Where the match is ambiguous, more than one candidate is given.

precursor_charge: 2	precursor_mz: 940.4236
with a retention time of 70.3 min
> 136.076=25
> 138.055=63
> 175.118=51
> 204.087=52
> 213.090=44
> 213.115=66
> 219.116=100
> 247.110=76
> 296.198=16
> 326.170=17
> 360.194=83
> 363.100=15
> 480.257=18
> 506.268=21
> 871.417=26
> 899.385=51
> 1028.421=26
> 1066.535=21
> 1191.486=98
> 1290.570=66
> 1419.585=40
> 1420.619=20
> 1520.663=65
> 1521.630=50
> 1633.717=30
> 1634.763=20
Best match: M(+15.99)VLTEVYEC(+57.02)C(+57.02)VGFTR
Estimated confidence: 99%
Next best: none
Mods: oxidation on M1, carbamidomethylation on C9 and carbamidomethylation on C10; Precursor neutral mass: 1878.833 Da; Stretches of unproven order: M1-V2, C9-V11, G12-T14
Peak identities: 219.116 a2 | 1191.486 y9 | 360.194 b3 | 247.110 b2 | 1290.570 y10 | 1520.663 y12 | 899.385 y7 | 175.118 y1 | 1419.585 y11 | 1633.717 y13 | 1028.421 y8 | 136.076 Y immonium | 480.257 y4 | 296.198 b3-CH4SO

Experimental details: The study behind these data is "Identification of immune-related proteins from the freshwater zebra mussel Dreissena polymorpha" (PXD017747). The biological material was derived from Dreissena polymorpha. For digestion, trypsin was used. The mass spectrometer used for acquisition was Q Exactive HF.